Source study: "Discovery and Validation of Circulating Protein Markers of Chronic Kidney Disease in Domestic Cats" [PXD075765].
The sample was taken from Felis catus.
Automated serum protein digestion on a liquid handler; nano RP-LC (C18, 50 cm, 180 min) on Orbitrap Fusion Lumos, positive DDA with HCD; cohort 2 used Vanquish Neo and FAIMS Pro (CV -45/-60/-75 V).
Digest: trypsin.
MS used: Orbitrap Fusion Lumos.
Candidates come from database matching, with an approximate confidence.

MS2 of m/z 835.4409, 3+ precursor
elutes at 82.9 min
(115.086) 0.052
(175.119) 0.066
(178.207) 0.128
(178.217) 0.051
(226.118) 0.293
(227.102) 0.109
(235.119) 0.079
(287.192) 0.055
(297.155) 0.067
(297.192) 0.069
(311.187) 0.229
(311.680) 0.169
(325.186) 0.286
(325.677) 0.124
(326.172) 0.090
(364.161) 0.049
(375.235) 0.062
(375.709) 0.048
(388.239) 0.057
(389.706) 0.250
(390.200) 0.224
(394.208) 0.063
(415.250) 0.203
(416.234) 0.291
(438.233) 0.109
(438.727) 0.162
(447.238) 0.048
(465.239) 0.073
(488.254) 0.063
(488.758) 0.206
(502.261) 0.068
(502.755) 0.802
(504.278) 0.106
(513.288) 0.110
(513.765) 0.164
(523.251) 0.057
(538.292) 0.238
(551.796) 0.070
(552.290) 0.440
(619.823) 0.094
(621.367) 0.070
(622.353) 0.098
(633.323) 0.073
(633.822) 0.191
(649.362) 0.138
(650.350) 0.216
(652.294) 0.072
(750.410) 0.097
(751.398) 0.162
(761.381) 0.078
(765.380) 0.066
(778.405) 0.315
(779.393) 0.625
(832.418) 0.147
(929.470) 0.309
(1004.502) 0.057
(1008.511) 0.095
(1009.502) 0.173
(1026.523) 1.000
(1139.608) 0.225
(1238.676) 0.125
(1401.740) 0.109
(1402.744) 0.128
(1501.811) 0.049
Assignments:
y1 +R	175.12
y3 +LS	375.24
y4 +E	504.28
y5 +E	633.32
y6 +Q	761.38
y7 +A	832.42
y8 +P	929.47
y8²⁺	465.24
y9 +P	1026.52
y9²⁺	513.77
y10 +L	1139.61
y11 +V	1238.68
y12 +Y	1401.74
b1 +[+229.1629]-G	287.19
b2 +Q[+0.9840]	416.23
b3 +P	513.29
b4 +H	650.35
b4²⁺	325.68
b5 +E	779.39
b5²⁺	390.20
b6²⁺ +P	438.73
b7 +Q	1004.50
b7²⁺	502.76
b8²⁺ +V	552.29
b9²⁺ +Y	633.82
y9-H2O	1008.51
y9-NH3	1009.50
a2	388.24
a4	622.35
a5	751.40
internal PQ	226.12
internal Q[+0.9840]P	227.10
internal PH	235.12
internal PAQ	297.16
internal PQV	325.19
internal Q[+0.9840]PH	364.16
internal PPAQ	394.21
internal PQVY	488.25
internal PPAQE	523.25
internal PPAQEE	652.29
y12 isotope	1402.74
Call: [+229.1629]-GQ[+0.9840]PHEPQVYVLPPAQEELSR
Reliability: fairly high
Not ruled out: [+229.1629]-GQPHEPQ[+0.9840]VYVLPPAQEELSR - very low
The fragments leave the site open.
Modifications: a TMT 6/10/11-plex tag on the N-terminus and deamidation on Q2; Chemical formula: C109[13C]4H175N28[15N]O35; Stretches of unproven order: L18-S19